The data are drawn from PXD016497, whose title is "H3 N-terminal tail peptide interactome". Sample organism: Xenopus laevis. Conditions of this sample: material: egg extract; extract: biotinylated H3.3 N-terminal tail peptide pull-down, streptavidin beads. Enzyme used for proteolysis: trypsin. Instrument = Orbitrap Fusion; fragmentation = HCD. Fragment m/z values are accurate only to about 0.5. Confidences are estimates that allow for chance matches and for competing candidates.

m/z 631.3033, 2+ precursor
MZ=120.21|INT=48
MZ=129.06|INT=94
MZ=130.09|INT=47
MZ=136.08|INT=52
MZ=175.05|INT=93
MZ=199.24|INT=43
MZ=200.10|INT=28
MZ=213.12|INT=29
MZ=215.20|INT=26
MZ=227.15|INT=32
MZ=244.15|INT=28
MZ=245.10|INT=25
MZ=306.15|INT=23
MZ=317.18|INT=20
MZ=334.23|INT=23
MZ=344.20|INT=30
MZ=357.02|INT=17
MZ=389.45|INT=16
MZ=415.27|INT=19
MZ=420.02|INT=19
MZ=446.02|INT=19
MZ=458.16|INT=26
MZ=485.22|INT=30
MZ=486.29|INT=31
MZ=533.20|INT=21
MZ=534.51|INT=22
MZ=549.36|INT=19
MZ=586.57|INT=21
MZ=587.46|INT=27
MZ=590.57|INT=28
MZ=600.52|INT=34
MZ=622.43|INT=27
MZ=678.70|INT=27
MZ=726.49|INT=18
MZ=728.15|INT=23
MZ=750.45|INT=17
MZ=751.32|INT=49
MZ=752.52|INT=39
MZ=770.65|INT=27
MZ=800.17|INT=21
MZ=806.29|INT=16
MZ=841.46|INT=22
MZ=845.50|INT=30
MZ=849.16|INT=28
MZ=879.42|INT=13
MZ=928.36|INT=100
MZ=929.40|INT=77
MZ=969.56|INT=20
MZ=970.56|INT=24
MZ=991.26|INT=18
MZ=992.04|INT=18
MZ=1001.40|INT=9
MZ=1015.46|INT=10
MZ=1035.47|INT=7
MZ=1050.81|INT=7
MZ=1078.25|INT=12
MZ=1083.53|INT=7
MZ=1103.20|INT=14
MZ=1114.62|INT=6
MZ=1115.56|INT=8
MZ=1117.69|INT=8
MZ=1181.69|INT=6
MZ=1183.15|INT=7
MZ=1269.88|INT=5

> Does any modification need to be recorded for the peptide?
None.

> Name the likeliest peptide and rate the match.
FWSIQDYFR - 0.99

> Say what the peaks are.
136.08 is Imm-Y, 175.05 is y(1), 306.15 is a(2), 334.23 is b(2), 485.22 is y(3), 600.52 is y(4), 622.43 is precursor-H2O(2+), 728.15 is y(5), 841.46 is y(6), 928.36 is y(7), 1114.62 is y(8)

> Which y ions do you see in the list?
y1, y3, y4, y5, y6, y7 and y8.

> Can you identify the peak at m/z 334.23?
m/z 334.23, ion b(2), the first 2 residues (FW), charge 1+.

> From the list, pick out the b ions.
b2.

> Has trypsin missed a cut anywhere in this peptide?
None present.